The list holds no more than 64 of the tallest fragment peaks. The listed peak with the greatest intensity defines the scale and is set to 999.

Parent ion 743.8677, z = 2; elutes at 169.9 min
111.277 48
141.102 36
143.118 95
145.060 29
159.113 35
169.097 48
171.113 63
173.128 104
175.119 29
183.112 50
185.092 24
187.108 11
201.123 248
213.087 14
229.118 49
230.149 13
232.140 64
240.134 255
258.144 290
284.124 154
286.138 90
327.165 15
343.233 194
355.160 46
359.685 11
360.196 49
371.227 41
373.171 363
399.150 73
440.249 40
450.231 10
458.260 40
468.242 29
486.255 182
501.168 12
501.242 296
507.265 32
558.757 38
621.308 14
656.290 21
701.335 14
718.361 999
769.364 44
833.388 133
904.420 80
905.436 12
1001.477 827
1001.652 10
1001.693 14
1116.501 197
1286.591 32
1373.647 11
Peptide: ISGLDPADPNFQGR
Reliability: 99%
Modifications: none; Chemical formula: C64H99N19O22; Monoisotopic mass: 1485.7212 Da; Share of listed intensity explained: 94%; Cleavages seen: 13 of 13; Source protein: Lipase domain-containing protein (TRIADDRAFT_57870, B3S1S7); Location: 163-176; Order taken from the database: none
Assigned peaks: 175.119 (y1) | 232.140 (y2) | 360.196 (y3) | 507.265 (y4) | 621.308 (y5) | 718.361 (y6) | 833.388 (y7) | 904.420 (y8) | 1001.477 (y9) | 501.242 (y9++) | 1116.501 (y10) | 558.757 (y10++) | 1373.647 (y13) | 201.123 (b2) | 258.144 (b3) | 371.227 (b4) | 486.255 (b5) | 769.364 (b8) | 701.335 (y6-NH3) | 183.112 (b2-H2O) | 240.134 (b3-H2O) | 468.242 (b5-H2O) | 173.128 (a2) | 230.149 (a3) | 343.233 (a4) | 458.260 (a5) | 141.102 (PA-CO internal) | 143.118 (GL-CO internal) | 145.060 (SG internal) | 169.097 (PA internal) | 171.113 (GL internal) | 185.092 (DP-CO internal) | 213.087 (DP internal) | 229.118 (LD internal) | 284.124 (DPA internal) | 286.138 (GLD internal) | 373.171 (SGLD internal) | 399.150 (DPAD internal)

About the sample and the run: The sample under study is from Trichoplax sp. H2. Recorded for this sample: material: whole animals. The digest was prepared with trypsin. The measurements used Q Exactive as the mass spectrometer and HCD for fragmentation.